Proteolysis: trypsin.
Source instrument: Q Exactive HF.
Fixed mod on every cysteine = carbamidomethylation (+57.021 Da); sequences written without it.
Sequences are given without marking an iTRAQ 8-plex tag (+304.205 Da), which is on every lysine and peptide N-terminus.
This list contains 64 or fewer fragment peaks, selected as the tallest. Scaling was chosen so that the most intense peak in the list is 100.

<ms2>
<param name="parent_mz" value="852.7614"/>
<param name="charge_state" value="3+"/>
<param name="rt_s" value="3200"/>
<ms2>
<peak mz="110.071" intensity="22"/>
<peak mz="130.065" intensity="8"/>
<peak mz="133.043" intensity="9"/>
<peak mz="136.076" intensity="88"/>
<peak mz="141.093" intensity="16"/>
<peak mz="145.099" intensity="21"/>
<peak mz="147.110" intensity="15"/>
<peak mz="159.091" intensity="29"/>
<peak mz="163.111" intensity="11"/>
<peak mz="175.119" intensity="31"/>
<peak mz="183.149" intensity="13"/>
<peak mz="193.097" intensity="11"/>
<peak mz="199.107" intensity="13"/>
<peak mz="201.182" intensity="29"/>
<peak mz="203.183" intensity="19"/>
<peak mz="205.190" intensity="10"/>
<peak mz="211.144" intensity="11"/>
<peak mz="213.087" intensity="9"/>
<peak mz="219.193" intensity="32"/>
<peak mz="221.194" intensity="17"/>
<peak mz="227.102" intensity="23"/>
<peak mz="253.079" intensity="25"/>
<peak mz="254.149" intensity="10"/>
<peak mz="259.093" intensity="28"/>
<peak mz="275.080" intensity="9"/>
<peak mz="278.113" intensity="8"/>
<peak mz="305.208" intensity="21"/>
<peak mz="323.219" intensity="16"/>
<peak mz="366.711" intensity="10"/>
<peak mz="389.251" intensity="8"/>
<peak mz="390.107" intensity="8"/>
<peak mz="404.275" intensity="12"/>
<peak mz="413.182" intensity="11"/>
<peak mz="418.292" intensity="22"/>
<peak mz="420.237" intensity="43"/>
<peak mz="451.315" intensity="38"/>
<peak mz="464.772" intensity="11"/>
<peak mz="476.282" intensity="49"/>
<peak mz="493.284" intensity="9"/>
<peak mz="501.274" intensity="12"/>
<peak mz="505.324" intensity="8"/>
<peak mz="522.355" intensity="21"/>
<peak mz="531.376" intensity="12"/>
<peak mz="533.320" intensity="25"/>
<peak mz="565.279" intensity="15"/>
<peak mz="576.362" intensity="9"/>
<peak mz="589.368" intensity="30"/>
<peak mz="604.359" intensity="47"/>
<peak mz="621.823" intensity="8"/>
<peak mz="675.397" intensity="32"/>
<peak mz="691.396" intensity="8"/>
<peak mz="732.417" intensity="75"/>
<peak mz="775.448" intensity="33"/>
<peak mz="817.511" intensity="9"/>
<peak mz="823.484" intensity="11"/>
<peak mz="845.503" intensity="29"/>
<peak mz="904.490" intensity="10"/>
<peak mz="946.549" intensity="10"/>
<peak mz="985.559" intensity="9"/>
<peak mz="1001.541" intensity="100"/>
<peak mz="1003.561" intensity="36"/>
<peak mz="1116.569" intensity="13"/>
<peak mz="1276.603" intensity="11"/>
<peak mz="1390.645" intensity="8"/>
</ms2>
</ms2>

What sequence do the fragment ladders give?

The precursor has m/z 852.7614 and charge 3+, which gives a neutral mass of 2555.262 Da.

The y ions, taken from the C-terminus, build up from water plus a proton (19.018):
y1 175.119: +156.101 = R
y3 389.251: +214.132 = a gap that may be L/I + T (this step gives no order)
y4 476.282: +87.031 = S
y5 589.368: +113.086 = L/I
y6 775.448: +186.080 = W
y7 904.490: +129.042 = E
y8 1001.541: +97.051 = P
y9 1116.569: +115.028 = D
y10 1276.603: +160.034 = C(+57.02)
y11 1390.645: +114.042 = N
From the final y ion to the whole peptide (MH+): 1165.62 = residues left unassigned

b series from the N-terminal end, starting value H+ (1.007):
b1 420.237: +419.230 = D with the terminal +304.21
b2 533.320: +113.083 = L/I
b3 604.359: +71.039 = A
b4 675.397: +71.038 = A
b5 732.417: +57.020 = G
b6 845.503: +113.086 = L/I
b7 946.549: +101.046 = T
b8 1003.561: +57.012 = G

Given the precursor mass, the b ion at 1003.561 and the y ion at 1390.645 break bonds that are 163.07 apart: Y

Result: DLAAGLTGYNCDPEWLS[214.132 Da]R, incomplete where a mass is shown. Mass does not tell L from I, so L stands for either.

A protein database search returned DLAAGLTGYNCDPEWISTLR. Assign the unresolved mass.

214.132: TL, 214.132 by calculation
Total: 2555.263 Da calculated, 2555.262 Da from the precursor.

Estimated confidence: 99%
Peak assignments: 133.043 Imm-C(cam) | 136.076 Imm-Y | 159.091 Imm-W | 175.119 y1+ | 199.107 internal PE-CO | 213.087 internal DP | 227.102 internal PE | 275.080 internal NC | 278.113 internal YN | 389.251 y3+ | 390.107 internal NCD | 413.182 internal PEW | 420.237 b1+ | 476.282 y4+ | 501.274 y8++ | 505.324 a2+ | 533.320 b2+ | 576.362 a3+ | 589.368 y5+ | 604.359 b3+ | 675.397 b4+ | 732.417 b5+ | 775.448 y6+ | 817.511 a6+ | 845.503 b6+ | 904.490 y7+ | 946.549 b7+ | 985.559 b8-H2O+ | 1001.541 y8+ | 1003.561 b8+ | 1116.569 y9+ | 1276.603 y10+ | 1390.645 y11+